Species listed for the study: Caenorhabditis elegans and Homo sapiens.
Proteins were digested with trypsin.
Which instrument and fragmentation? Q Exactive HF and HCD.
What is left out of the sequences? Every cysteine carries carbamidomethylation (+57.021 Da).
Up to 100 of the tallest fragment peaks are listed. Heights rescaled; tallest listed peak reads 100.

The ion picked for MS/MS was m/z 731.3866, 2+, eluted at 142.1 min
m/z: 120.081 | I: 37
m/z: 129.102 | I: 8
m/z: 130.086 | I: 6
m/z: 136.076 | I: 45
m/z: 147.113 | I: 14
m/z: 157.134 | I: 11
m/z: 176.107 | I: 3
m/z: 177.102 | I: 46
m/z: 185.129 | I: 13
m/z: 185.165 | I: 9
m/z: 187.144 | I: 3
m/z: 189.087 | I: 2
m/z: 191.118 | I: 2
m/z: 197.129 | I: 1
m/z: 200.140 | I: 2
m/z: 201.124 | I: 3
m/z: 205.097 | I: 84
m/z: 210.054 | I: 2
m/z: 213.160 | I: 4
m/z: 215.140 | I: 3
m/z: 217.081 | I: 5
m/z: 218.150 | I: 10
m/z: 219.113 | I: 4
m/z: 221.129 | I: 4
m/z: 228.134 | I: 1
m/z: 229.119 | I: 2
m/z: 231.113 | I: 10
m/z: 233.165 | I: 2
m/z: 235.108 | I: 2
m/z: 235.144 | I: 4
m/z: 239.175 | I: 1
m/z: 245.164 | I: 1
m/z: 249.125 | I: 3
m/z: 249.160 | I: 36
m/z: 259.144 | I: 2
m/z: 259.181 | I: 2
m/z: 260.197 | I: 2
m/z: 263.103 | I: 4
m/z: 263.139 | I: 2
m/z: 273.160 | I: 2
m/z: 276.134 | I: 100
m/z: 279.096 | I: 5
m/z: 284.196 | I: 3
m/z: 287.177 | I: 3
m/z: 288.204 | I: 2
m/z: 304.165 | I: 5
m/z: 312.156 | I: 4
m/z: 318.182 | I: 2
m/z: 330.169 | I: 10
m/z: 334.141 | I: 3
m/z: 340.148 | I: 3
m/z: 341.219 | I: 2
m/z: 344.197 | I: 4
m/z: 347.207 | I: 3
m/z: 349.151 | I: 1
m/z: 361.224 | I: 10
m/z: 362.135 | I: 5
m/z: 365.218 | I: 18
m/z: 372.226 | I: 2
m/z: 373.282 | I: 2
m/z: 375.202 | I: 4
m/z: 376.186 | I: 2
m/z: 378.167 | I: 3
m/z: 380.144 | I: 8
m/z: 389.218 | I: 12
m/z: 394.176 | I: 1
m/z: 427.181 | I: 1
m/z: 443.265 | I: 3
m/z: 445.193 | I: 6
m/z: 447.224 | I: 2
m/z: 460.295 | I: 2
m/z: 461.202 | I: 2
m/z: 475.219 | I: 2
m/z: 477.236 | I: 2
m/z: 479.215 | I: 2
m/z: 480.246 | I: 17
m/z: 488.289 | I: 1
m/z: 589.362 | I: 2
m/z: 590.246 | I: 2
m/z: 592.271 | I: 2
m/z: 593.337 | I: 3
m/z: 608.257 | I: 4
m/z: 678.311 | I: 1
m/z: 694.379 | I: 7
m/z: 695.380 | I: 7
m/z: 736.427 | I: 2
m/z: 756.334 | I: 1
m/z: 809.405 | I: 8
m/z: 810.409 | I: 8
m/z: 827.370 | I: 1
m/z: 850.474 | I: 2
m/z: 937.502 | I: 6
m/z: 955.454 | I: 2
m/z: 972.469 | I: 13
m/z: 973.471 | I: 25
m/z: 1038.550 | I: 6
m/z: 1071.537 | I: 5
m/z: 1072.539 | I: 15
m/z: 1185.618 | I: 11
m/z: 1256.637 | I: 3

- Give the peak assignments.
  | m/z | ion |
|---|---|
| 147.113 | y1 |
| 260.197 | y2 |
| 373.282 | y3 |
| 589.362 | y5 |
| 736.427 | y6 |
| 850.474 | y7 |
| 937.502 | y8 |
| 1038.550 | y9 |
| 1185.618 | y10 |
| 129.102 | y1-H2O |
| 130.086 | y1-NH3 |
| 259.144 | b2-H2O |
| 249.160 | a2 |
| 312.156 | int(SEL-H2O) |
| 330.169 | int(SEL) |
| 349.151 | int(SNF) |
| 477.236 | int(FSEL) |
| 120.081 | imm F |
| 136.076 | imm Y |

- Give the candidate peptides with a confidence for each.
  YLFTSNFSELIK
Probability: 99%